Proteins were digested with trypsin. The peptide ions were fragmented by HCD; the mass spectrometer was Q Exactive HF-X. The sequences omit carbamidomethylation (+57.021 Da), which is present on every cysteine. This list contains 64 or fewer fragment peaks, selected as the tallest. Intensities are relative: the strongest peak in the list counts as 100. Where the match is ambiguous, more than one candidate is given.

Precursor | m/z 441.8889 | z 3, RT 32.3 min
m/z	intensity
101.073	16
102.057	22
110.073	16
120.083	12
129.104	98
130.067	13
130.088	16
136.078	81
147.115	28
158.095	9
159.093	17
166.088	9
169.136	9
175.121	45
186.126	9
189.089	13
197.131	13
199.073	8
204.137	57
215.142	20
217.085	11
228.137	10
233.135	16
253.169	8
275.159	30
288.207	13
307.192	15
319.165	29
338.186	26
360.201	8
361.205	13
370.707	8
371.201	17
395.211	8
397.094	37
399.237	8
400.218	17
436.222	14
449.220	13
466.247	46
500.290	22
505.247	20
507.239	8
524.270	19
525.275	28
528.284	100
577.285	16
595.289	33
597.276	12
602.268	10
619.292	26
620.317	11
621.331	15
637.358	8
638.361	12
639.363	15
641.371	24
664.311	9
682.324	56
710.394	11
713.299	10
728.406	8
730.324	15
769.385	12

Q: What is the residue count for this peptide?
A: Peptide length = 11 residues.

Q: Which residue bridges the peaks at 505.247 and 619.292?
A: The gap amounts to 114.045; the matching residue is asparagine (N) at residue mass 114.043.

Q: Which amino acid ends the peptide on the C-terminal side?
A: The residue is lysine (K).

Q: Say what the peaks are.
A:
147.115  y1
204.137  y2
319.165  y3
505.247  y4
619.292  y5
129.104  y1-H2O
130.088  y1-NH3
186.126  y2-H2O
602.268  y5-NH3
730.324  y6-NH3
597.276  y10-NH3++
101.073  imm(Q)
136.078  imm(Y)
159.093  imm(W)

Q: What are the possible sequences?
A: LKDGYQNWN[+0.9840]GK (0.99)

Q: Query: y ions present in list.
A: y1, y2, y3, y4 and y5.